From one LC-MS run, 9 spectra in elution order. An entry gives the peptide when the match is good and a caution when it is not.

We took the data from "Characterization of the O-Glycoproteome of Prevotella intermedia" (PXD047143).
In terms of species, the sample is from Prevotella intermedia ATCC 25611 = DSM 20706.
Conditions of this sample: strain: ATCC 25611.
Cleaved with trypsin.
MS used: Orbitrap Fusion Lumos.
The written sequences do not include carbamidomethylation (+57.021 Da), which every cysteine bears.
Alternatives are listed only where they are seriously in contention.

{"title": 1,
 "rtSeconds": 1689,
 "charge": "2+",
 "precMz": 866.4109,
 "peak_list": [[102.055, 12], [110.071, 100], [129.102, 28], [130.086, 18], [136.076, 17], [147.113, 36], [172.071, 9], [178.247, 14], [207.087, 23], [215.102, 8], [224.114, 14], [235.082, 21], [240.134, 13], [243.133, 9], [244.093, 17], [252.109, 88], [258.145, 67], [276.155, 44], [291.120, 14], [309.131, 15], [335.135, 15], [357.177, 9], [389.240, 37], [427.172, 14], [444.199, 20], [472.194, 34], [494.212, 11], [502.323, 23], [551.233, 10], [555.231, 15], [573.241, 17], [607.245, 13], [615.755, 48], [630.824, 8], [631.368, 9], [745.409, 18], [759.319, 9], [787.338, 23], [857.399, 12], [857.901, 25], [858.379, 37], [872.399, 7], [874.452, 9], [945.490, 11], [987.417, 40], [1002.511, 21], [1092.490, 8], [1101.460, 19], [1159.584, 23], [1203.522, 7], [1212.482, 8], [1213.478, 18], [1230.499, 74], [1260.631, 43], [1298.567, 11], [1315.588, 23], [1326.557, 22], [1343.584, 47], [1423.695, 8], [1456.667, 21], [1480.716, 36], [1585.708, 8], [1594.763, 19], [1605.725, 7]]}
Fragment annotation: none made
Top hit: no peptide assigned

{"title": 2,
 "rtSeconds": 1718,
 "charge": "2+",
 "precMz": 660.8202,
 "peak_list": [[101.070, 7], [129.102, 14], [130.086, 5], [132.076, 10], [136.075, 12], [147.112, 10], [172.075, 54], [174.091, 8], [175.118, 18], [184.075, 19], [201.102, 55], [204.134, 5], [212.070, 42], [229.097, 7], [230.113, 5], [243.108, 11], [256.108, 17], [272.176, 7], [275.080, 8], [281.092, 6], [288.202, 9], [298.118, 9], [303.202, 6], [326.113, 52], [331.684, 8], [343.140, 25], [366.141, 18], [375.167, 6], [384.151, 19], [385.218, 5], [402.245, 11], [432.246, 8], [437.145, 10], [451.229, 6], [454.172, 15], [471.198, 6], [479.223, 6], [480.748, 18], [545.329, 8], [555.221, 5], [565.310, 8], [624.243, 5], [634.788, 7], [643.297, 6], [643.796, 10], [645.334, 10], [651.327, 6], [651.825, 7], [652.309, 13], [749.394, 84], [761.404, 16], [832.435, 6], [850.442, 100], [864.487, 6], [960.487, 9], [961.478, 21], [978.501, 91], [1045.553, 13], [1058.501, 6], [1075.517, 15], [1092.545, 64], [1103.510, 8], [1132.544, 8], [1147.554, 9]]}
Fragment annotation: none made
Top hit: unknown

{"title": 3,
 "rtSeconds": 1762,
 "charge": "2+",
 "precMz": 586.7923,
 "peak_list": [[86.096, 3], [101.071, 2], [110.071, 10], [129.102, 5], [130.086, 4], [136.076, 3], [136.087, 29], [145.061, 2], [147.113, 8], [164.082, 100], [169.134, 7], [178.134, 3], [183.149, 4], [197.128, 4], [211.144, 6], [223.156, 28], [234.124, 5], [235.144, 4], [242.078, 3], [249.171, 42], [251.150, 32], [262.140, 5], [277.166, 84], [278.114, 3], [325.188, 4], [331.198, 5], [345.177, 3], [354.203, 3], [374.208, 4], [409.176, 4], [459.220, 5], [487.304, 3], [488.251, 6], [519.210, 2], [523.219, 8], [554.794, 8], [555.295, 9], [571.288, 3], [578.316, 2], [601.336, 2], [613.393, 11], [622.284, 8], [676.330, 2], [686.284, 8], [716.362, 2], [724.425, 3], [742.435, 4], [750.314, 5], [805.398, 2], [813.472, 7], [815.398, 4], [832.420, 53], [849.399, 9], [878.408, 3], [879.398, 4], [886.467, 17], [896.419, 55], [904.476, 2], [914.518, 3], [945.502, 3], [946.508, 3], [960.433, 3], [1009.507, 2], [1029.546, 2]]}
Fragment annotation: y1 (147.11), y2 (262.14), y3 (409.18), y4 (523.22), y5 (686.28), y7 (896.42), y8 (1009.51), b1 (164.08), b2 (277.17), b4 (487.30), y1-18 (129.10), y1-17 (130.09), y3-64 (345.18), y4-64 (459.22), y5-64 (622.28), y7-64 (832.42), y7-18 (878.41), y7-17 (879.40), y8-64 (945.50), a1 (136.09), a2 (249.17), precursor-64^2 (554.79), int LP-28 (183.15), int LP (211.14), int YN (278.11), int PIY (374.21), int PIYN (488.25), int PIYNM[+15.9949]D (750.31), imm. L/I (86.10), imm. H (110.07), imm. Y (136.08), precursor-64^2+i (555.30), y8-64+i (946.51)
Top hit: [+26.0157]-HLPIYNM[+15.9949]DK
Confidence: 90%
Mass error: +0.4 ppm; Backbone bonds with an ion: 7 of 8; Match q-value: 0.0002; Order not fixed by the main ion series: P3-I4

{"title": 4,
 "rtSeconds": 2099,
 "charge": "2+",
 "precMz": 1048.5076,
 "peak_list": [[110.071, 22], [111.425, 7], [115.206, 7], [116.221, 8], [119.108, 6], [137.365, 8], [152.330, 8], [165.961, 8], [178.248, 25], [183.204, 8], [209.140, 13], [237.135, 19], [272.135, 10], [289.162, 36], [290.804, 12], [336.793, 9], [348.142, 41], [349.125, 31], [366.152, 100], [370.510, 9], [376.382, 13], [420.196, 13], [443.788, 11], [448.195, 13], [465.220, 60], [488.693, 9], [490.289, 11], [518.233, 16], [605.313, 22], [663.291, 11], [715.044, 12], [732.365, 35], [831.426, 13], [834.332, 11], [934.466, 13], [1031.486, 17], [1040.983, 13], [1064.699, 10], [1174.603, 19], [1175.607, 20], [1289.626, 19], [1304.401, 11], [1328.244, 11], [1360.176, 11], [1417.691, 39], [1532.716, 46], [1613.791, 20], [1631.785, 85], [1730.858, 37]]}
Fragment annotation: y2 (289.16), y4 (518.23), y6 (732.37), y7 (831.43), y10 (1174.60), y11 (1289.63), y13 (1417.69), y14 (1532.72), y15 (1631.79), y16 (1730.86), y17^2 (934.47), b3 (366.15), b4 (465.22), y2-17 (272.14), y15-18 (1613.79), b3-18 (348.14), b3-17 (349.13), b4-17 (448.20), int HV-28 (209.14), int HV (237.14), imm. H (110.07), y10+i (1175.61)
Top hit: NNHVVDGADELTVTLNDNR
Confidence: 99%
Mass error: +3.6 ppm; Backbone bonds with an ion: 11 of 18; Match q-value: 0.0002; Order not fixed by the main ion series: G7-A8, E10-T12, T14-L15, N16-D17, N18-R19

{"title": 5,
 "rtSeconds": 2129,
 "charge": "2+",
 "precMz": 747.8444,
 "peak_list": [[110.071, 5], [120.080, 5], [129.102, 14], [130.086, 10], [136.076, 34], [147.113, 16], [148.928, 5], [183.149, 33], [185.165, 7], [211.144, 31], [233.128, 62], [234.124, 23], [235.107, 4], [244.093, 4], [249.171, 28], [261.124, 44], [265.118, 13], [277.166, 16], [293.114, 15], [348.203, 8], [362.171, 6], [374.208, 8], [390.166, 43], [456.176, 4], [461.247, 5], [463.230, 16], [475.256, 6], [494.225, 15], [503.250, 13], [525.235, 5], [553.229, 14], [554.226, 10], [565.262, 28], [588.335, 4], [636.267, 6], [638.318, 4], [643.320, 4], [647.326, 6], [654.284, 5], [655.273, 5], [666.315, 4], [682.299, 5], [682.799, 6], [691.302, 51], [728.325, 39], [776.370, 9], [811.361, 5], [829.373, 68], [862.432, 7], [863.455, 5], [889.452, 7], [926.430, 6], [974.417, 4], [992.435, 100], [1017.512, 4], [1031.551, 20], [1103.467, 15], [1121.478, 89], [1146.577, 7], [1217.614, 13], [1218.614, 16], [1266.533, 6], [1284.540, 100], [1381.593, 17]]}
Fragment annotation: y1 (147.11), y4 (494.23), y5 (565.26), y6 (728.33), y7 (829.37), y8 (992.44), y9 (1121.48), y10 (1284.54), y11 (1381.59), y11^2 (691.30), b2 (211.14), b3 (374.21), b4 (503.25), b5 (666.32), y1-18 (129.10), y1-17 (130.09), y7-18 (811.36), y8-18 (974.42), y9-18 (1103.47), y10-18 (1266.53), y11-18^2 (682.30), a2 (183.15), a4 (475.26), a5 (638.32), int PY-28 (233.13), int YA (235.11), int PY (261.12), int YT (265.12), int YE (293.11), int PYE (390.17), int YEY (456.18), int PYEY (553.23), imm. Y (136.08), y11-18^2+i (682.80)
Top hit: LPYEYTYAD[-18.0106]SYK
Confidence: 45%
Runners-up: LPYEYTYADS[-18.0106]YK, 45%

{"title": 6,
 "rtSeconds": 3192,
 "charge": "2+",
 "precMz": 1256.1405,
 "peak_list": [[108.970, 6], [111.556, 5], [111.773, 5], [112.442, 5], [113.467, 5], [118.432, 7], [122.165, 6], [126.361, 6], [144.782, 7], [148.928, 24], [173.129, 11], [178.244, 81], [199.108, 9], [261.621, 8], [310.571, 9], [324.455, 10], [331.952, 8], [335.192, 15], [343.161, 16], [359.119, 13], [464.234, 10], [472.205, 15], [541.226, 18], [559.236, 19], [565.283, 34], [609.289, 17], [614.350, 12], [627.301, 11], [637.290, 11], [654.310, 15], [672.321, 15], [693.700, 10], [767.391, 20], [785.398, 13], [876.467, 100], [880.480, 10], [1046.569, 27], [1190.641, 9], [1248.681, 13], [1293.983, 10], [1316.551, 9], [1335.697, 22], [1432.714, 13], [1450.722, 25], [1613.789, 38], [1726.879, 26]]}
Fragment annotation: y3 (335.19), y4 (464.23), y5 (565.28), y8 (876.47), y10 (1046.57), y12 (1248.68), y13 (1335.70), y14 (1450.72), y15 (1613.79), y16 (1726.88), b5 (559.24), b6 (672.32), b7 (785.40), y14-18 (1432.71), b5-18 (541.23), b6-18 (654.31), b7-18 (767.39), b8-18 (880.48), a2 (173.13), int PT (199.11), int NDL (343.16), int END (359.12), int IEND (472.21)
Top hit: SIENDLLLYDSTTGLPTLTETSK
Confidence: 99%
Mass error: +1.0 ppm; Backbone bonds with an ion: 12 of 22; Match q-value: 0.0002; Order not fixed by the main ion series: S1-D5, G14-L15, P16-L18, T21-K23

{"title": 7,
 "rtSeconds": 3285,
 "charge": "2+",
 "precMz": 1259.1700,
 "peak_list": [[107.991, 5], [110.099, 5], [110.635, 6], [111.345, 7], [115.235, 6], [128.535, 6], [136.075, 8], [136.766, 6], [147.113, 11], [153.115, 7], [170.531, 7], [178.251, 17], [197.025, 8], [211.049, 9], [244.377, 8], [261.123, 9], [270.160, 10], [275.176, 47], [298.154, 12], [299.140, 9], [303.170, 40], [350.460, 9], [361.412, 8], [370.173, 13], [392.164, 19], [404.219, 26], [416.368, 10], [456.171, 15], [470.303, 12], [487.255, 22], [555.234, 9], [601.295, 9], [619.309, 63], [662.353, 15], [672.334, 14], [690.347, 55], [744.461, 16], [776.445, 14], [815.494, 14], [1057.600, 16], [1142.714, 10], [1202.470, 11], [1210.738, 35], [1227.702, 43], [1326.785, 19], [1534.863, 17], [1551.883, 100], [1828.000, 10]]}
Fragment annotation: y1 (147.11), y7 (744.46), y8 (815.49), y10 (1057.60), y12 (1227.70), y13 (1326.79), y16 (1551.88), y16^2 (776.45), y18 (1828.00), b2 (303.17), b3 (404.22), b6 (619.31), b7 (690.35), y4-17 (470.30), y16-17 (1534.86), b4-18 (487.26), b6-18 (601.30), b7-18 (672.33), a2 (275.18), a7 (662.35), imm. Y (136.08)
Top hit: [+26.0157]-LYTTGGAFEPGAVGLNQAGTVQVLK
Confidence: 40%

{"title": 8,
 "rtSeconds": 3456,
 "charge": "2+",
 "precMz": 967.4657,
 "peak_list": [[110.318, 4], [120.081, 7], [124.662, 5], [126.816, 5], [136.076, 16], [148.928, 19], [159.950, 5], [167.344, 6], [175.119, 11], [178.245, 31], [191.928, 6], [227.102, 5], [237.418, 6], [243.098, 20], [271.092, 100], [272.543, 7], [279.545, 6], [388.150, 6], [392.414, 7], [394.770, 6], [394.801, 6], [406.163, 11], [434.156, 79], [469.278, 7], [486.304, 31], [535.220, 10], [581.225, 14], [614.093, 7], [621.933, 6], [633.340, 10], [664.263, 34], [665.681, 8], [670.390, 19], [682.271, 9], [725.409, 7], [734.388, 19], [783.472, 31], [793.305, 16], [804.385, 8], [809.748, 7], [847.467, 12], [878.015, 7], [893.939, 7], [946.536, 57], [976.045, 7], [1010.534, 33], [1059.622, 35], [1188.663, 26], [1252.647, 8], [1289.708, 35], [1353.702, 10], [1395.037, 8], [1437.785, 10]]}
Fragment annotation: y1 (175.12), y4 (486.30), y5 (633.34), y6 (734.39), y7 (847.47), y8 (1010.53), y10 (1252.65), y11 (1353.70), b2 (271.09), b3 (434.16), b4 (581.23), b5 (682.27), y4-17 (469.28), y6-64 (670.39), y7-64 (783.47), y8-64 (946.54), y9-64 (1059.62), y10-64 (1188.66), y11-64 (1289.71), b5-18 (664.26), b6-18 (793.31), a2 (243.10), a3 (406.16), imm. F (120.08), imm. Y (136.08)
Top hit: [+26.0157]-EDYFTEIYITM[+15.9949]PTLR
Confidence: 90%
Mass error: -0.6 ppm; Backbone bonds with an ion: 10 of 14; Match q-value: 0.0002; Protein match: Putative auto-transporter adhesin head GIN domain-containing protein (CTM53_05775, A0AAJ3VF56); Location: 110-124; Taxon: Prevotella intermedia; Order not fixed by the main ion series: E1-D2, E6-I7, P12-L14

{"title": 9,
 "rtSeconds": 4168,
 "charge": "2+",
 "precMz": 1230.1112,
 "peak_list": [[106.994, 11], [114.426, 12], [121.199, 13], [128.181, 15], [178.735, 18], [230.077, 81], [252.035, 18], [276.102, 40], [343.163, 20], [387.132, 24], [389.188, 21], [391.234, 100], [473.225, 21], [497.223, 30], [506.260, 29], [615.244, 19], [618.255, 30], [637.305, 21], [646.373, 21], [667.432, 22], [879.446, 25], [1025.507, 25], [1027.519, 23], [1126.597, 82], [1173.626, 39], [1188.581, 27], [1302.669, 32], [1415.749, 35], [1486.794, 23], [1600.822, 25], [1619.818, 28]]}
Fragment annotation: y3 (391.23), y4 (506.26), y5 (637.31), y8 (1025.51), y9 (1188.58), b2 (230.08), b3 (343.16), b5 (618.26), int IQM[+15.9949] (389.19)
Top hit: DNIQM[+15.9949]QINALLYFQIMDPFK with an M+1 precursor
Confidence: 85%
Runners-up: DNIQM[+15.9949]QIN[+0.9840]ALLYFQIMDPFK, 5%
Backbone bonds with an ion: 8 of 19; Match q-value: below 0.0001; Order not fixed by the main ion series: D1-N2, Q4-M5, Q6-L11, F13-I15, P18-K20